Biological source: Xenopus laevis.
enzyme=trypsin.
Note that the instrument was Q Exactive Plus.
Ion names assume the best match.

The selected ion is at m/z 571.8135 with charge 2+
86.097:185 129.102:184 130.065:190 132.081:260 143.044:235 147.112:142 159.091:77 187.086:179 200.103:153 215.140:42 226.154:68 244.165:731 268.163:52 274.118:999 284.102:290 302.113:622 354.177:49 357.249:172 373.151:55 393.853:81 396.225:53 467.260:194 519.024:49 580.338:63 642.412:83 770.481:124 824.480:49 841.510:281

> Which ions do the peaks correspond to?
- 147.112: y1
- 244.165: y2
- 357.249: y3
- 642.412: y6
- 770.481: y7
- 841.510: y8
- 302.113: b2
- 373.151: b3
- 129.102: y1-H2O
- 226.154: y2-H2O
- 824.480: y8-NH3
- 284.102: b2-H2O
- 274.118: a2
- 200.103: internal AQ
- 215.140: internal TI
- 86.097: imm. L/I
- 159.091: imm. W

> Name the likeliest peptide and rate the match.
DWAQATIIPK
Estimated confidence: very high, 99%

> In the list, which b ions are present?
b2 and b3.

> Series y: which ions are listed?
y1, y2, y3, y6, y7 and y8.

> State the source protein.
Ppp2r1a-prov protein (ppp2r1a.L, Q7ZWS7), residues 476 to 485 (shared; other genes: 2).

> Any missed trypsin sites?
There are none.